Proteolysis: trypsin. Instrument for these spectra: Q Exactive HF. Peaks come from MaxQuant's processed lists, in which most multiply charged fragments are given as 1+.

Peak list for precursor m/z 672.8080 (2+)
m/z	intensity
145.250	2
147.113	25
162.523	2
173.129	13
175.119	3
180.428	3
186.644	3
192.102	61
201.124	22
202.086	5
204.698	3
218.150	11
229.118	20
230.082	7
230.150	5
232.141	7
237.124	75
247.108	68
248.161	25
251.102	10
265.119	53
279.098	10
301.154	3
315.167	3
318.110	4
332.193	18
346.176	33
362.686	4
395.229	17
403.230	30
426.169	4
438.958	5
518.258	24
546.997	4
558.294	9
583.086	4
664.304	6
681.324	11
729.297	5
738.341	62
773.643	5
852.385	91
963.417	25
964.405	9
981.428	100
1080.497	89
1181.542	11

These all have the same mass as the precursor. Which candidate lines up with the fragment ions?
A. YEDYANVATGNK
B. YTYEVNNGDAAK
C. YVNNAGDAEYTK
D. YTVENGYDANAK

YTVENGYDANAK, choice D.

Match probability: 99%
Labelled peaks:
147.113 → y(1)
201.124 → y(2)-NH3
218.150 → y(2)
229.118 → VE internal
237.124 → a(2)
247.108 → b(2)-H2O
251.102 → YD-CO internal
265.119 → b(2)
279.098 → YD internal
315.167 → y(3)-NH3
332.193 → y(3)
346.176 → b(3)-H2O
403.230 → y(4)
518.258 → y(5)
681.324 → y(6)
738.341 → y(7)
852.385 → y(8)
963.417 → y(9)-H2O
964.405 → y(9)-NH3
981.428 → y(9)
1080.497 → y(10)
1181.542 → y(11)